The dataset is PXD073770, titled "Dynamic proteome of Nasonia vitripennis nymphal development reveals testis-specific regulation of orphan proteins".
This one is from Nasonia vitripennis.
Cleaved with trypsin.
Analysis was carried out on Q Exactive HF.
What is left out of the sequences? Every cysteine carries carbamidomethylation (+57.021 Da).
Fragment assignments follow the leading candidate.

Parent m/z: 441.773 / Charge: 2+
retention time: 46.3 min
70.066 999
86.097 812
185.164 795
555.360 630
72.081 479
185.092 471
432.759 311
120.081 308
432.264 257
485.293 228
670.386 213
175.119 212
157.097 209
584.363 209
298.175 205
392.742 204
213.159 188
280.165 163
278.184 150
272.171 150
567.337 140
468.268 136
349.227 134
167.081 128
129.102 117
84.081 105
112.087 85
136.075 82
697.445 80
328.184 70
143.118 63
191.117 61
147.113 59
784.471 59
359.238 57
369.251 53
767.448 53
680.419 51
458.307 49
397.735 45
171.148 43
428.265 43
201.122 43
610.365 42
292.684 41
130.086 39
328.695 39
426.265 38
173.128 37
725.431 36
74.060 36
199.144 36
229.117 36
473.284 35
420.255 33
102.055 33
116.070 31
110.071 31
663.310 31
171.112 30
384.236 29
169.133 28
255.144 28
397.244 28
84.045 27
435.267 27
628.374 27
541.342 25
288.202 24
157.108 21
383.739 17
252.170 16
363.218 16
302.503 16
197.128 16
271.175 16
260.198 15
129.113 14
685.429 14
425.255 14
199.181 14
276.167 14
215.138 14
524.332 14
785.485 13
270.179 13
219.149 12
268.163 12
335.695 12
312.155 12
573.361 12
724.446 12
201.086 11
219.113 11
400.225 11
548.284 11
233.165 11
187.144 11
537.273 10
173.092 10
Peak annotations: 175.119 (y_1), 288.202 (y_2), 359.238 (y_3), 458.307 (y_4), 555.360 (y_5), 278.184 (y_5 2+), 670.386 (y_6), 335.695 (y_6 2+), 213.159 (b_2), 328.184 (b_3), 157.108 (y_1-H2O), 271.175 (y_2-NH3), 185.164 (a_2), 143.118 (int VA-CO), 169.133 (int PV-CO), 171.112 (int VA), 197.128 (int PV), 201.122 (int ID-CO), 229.117 (int ID), 268.163 (int PVA), 312.155 (int DPV), 70.066 (imm(P)), 72.081 (imm(V)), 86.097 (imm(L/I)), 112.087 (imm(R-NH3)), 129.113 (imm(R))
Interpretation: VIDPVAIR
Confidence in the match: 99%
Molecular formula: C40H71N11O11; Intensity explained: 50%; Bond coverage: 6 of 7; Precursor neutral mass: 881.531 Da